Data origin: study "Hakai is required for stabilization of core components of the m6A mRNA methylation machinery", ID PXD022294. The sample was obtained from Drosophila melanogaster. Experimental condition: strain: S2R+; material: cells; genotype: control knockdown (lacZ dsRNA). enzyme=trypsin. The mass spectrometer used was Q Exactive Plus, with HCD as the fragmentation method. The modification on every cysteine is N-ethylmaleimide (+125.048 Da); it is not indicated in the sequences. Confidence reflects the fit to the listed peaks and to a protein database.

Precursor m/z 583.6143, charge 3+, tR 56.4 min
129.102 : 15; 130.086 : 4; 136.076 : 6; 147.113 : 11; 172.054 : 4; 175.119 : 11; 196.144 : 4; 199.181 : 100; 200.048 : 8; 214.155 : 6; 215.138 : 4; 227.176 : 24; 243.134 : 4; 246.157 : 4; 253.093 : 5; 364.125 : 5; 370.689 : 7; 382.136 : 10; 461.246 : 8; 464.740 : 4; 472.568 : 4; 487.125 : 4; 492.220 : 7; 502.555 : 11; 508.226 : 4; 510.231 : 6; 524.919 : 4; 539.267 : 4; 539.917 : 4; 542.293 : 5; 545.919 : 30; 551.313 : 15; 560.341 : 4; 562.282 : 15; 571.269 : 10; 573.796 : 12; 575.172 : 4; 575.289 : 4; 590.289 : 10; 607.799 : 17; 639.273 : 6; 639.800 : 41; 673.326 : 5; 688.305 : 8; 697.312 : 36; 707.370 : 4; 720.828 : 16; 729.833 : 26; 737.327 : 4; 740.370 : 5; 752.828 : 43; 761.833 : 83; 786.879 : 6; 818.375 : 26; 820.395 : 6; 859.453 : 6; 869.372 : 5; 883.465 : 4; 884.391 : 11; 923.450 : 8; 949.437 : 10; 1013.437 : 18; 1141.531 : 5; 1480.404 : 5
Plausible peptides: {"LIEDHKEFM(ox)ENTAR": 0.99}
Modifications: oxidation on M9; Precursor mass error: +0.6 ppm; Matched intensity: 74%; Backbone bonds with an ion: 12 of 13; From protein: Short stop, isoform H (shot, A1Z9J3); Protein positions: 8225-8238; Observed mass: 1747.821 Da; Residues whose order the peaks leave open: N11-T12
Ions assigned: 199.181 (a2), 761.833 (y12(2+)), 752.828 (y12-18(2+)), 639.800 (y10(2+)), 697.312 (y11(2+)), 545.919 (y13(3+)), 818.375 (y13(2+)), 729.833 (y12-64(2+)), 227.176 (b2), 1013.437 (y8), 607.799 (y10-64(2+)), 562.282 (prec-64(3+)), 175.119 (y1), 884.391 (y7), 571.269 (y9(2+)), 949.437 (y8-64), 590.289 (y5), 382.136 (internal EDH), 688.305 (y11-18(2+)), 461.246 (y4), 820.395 (y7-64), 510.231 (internal EDHK), 673.326 (y6-64), 253.093 (internal DH), 1141.531 (y9), 364.125 (internal EDH-18), 215.138 (internal IE-28), 246.157 (y2), 737.327 (y6), 243.134 (internal IE), 539.267 (y9-64(2+)), 508.226 (y12(3+))